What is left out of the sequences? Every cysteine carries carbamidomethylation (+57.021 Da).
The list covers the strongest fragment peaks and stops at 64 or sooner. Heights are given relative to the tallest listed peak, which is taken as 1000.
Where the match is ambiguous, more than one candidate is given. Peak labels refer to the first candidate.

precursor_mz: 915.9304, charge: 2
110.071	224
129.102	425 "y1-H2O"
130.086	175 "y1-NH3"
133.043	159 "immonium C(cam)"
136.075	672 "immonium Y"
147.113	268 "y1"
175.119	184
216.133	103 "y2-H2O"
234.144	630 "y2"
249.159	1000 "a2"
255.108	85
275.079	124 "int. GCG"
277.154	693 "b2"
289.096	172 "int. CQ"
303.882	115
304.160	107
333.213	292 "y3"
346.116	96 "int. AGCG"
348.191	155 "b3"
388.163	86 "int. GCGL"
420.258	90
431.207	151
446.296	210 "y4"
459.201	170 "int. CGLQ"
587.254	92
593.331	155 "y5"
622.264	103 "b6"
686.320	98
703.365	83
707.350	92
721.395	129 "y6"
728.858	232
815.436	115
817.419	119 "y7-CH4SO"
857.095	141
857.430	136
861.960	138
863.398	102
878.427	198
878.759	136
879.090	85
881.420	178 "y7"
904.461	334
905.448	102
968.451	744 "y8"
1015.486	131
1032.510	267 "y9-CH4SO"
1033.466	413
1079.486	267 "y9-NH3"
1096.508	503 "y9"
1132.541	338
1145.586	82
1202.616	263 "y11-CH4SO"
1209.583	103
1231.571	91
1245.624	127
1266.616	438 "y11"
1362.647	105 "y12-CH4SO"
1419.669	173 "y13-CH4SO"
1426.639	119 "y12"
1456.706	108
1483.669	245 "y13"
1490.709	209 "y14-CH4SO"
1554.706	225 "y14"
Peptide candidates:
1. YLAGCGLQSCQM[+15.9949]LVSK | 0.99
Mass error: -0.6 ppm; Intensity explained: 69%; Species: Homo sapiens; Order not shown by the fragments: Y1-L2

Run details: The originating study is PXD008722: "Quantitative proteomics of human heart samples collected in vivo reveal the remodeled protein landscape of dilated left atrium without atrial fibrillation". The sample was prepared from Homo sapiens. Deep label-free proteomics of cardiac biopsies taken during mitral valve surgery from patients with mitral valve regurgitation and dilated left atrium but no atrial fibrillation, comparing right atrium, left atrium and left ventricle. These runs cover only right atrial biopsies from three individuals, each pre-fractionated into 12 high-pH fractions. The sample: material: right atrium biopsy; clinical group: mitral valve regurgitation; fraction: 11. Digestion of the proteins employed trypsin. The mass spectrometer used was Q Exactive, with HCD as the fragmentation method.